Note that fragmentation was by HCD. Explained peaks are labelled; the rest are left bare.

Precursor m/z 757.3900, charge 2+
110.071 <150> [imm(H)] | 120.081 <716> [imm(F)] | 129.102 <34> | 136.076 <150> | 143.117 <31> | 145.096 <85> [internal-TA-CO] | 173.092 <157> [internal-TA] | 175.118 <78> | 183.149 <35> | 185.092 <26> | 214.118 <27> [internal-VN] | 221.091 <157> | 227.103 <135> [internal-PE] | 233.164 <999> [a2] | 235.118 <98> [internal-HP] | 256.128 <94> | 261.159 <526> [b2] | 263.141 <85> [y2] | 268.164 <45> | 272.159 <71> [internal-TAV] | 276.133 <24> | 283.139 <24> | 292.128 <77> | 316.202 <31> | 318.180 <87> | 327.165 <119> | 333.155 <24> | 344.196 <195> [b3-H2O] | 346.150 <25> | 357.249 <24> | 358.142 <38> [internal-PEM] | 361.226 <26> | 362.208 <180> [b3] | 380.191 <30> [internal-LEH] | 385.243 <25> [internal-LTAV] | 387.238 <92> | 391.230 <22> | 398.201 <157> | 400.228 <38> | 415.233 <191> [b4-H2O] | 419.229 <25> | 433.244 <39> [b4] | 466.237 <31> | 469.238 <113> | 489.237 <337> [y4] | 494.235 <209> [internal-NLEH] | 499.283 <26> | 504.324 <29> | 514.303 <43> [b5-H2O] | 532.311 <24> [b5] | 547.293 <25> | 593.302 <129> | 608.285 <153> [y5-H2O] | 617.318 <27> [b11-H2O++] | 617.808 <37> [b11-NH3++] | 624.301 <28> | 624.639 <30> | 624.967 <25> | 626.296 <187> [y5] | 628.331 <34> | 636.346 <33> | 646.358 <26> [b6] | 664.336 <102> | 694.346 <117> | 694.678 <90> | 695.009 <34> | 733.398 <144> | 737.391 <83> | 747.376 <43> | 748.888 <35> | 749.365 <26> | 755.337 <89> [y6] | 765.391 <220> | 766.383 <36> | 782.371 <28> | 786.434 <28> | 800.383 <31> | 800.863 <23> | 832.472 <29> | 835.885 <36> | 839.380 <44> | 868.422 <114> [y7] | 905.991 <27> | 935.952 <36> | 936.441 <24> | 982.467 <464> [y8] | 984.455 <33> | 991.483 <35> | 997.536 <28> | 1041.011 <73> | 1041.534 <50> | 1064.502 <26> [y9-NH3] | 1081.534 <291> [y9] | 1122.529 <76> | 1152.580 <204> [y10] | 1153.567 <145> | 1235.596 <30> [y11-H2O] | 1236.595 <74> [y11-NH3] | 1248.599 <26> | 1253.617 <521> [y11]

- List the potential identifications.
  FLTAVNLEHPEML
Conf.: 0.99

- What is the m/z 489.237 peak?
  m/z 489.237: y4, the last 4 residues (PEML), charge 1+.

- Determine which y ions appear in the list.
  y2, y4, y5, y6, y7, y8, y9, y10 and y11.

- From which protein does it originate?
  Glutathione S-transferase kappa 1 (GSTK1, Q9Y2Q3), residues 102 to 114.

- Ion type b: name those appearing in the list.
  b2, b3, b4, b5 and b6.